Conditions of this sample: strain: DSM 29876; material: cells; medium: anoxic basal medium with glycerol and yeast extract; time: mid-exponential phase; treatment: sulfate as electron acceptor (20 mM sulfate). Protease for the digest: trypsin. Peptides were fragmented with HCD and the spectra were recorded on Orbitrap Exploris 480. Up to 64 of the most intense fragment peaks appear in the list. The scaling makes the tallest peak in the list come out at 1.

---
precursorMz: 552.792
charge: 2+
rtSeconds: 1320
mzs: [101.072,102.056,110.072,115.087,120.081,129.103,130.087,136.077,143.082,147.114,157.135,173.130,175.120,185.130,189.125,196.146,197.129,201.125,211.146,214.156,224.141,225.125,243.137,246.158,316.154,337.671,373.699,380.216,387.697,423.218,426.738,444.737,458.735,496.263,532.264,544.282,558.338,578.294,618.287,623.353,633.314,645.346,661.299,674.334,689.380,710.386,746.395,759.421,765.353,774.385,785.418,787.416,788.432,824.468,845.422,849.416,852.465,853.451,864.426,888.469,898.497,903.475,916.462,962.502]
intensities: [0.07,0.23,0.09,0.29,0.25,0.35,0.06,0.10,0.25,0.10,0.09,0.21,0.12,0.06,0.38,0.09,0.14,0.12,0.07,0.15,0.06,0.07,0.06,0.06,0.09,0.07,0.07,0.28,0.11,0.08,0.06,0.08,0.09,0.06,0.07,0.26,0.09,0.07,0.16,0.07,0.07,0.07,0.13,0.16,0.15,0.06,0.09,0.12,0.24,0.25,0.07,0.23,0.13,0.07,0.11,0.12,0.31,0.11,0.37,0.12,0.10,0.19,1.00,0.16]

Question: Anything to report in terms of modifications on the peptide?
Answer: Modified: yes (oxidation on M6).

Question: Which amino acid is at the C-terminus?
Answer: G = glycine.

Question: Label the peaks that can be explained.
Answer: 916.462 [b8] | 189.125 [y2] | 852.465 [b8-CH4SO] | 115.087 [a2] | 544.282 [precursor-NH3++] | 143.082 [b2] | 102.056 [E immonium] | 787.416 [b7] | 674.334 [b6] | 962.502 [y8] | 888.469 [a8] | 849.416 [y7] | 759.421 [a7] | 458.735 [b8++] | 337.671 [b6++] | 785.418 [y7-CH4SO] | 578.294 [y5]

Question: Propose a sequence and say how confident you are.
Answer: AALDRM[+15.9949]LELG
Confidence: 0.99

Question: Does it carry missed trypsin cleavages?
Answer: The number of missed sites is 1: after R5.

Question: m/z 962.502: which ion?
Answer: m/z 962.502 is identified as y8, representing the last 8 residues (LDRMLELG), charge 1+.

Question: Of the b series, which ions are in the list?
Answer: b2, b6, b7 and b8.

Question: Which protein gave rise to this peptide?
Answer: Quinolinate synthase (nadA, A0A8S0X3A6), residues 300 to 309.